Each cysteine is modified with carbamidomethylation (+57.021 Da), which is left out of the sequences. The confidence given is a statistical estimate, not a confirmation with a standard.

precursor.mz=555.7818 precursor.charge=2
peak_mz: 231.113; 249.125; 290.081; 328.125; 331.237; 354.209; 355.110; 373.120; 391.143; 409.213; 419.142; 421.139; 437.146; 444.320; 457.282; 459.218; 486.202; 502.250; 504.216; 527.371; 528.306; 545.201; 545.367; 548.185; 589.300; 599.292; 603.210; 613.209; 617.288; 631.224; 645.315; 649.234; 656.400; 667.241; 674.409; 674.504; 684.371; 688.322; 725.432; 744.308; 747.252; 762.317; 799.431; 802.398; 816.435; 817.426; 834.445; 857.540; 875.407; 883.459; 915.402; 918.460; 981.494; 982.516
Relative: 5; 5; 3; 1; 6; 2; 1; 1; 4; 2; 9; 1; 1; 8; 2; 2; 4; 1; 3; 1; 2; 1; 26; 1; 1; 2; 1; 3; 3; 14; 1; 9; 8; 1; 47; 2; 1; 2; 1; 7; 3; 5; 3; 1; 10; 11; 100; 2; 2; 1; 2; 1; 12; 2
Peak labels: y3 331.237 | y4 444.320 | y5 545.367 | y6 674.409 | y7 834.445 | y8 981.494 | b3 437.146 | b5 667.241 | y6-H2O 656.400 | y7-H2O 816.435 | y7-NH3 817.426 | y7-NH3++ 409.213 | b3-H2O 419.142 | b4-H2O 548.185 | b5-H2O 649.234 | b6-H2O 762.317 | b7-H2O 875.407 | a2 249.125 | CE internal 290.081 | CETL internal 504.216
ID: EFCETLLAK (confidence 99%)
Elemental formula: C49H79N11O16S | Monoisotopic mass: 1109.5427 Da | Mass error: +5.7 ppm | Explained intensity: 77% | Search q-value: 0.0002 | Measured neutral mass: 1109.549 Da | Order not fixed by the main ion series: L7-K9

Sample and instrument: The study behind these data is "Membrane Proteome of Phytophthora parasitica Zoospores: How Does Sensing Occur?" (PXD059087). Sample organism: Phytophthora nicotianae. Conditions of this sample: material: zoospore flagella membrane fraction; time: zoospore stage; medium: V8 liquid medium, then 2% water agar for 7 days, zoospores released in water; extract: membrane-enriched (Mem-PER), SDS-PAGE gel band in-gel tryptic digest. Digestion: trypsin. Source instrument: timsTOF Pro.